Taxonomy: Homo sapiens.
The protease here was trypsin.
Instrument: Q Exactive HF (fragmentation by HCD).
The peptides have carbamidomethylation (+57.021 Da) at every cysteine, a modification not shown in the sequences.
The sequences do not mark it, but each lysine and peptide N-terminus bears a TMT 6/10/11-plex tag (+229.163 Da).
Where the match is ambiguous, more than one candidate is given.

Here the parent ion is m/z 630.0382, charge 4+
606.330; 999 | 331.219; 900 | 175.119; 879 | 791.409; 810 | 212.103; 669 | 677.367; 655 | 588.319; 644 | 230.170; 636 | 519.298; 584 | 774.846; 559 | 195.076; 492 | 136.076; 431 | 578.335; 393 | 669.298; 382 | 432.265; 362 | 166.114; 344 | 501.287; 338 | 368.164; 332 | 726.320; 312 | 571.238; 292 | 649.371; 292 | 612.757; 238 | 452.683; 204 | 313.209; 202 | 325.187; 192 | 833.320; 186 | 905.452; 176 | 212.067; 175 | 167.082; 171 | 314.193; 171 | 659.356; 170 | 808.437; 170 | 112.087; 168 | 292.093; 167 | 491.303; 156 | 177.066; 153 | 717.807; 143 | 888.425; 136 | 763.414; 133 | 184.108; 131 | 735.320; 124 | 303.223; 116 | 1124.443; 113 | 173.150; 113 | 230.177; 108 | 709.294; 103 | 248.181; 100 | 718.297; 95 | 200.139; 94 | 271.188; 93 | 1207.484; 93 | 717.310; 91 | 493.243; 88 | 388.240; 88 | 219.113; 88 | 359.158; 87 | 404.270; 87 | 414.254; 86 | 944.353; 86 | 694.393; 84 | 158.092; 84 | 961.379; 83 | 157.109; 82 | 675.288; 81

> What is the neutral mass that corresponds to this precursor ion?
From (m/z − 1.00728) × 4 we get 2516.124 Da.

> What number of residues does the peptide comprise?
19 residues.

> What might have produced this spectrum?
TTSSANNPNLM[+15.9949]YQDECDRR
How sure: near certain

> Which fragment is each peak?
606.33 = b_4; 331.22 = b_1; 175.12 = y_1; 791.41 = b_6; 212.10 = internal NP; 677.37 = b_5; 588.32 = b_4-H2O; 230.17 = cleaved tag; 519.30 = b_3; 136.08 = immonium Y; 578.34 = a_4; 432.27 = b_2; 166.11 = y_2^2; 501.29 = b_3-H2O; 368.16 = y_5^2; 571.24 = y_8^2; 649.37 = a_5; 313.21 = y_2-H2O; 325.19 = internal PNL; 833.32 = y_6-NH3; 905.45 = b_7; 314.19 = y_2-NH3; 659.36 = b_5-H2O; 112.09 = immonium R-NH3; 491.30 = a_3; 888.43 = b_7-NH3; 763.41 = a_6; 184.11 = internal NP-CO; 735.32 = y_5; 303.22 = a_1; 1124.44 = y_8-NH3; 718.30 = y_5-NH3; 717.31 = y_5-H2O; 359.16 = y_5-H2O^2; 404.27 = a_2; 414.25 = b_2-H2O; 158.09 = y_1-NH3; 961.38 = y_7-NH3; 157.11 = y_1-H2O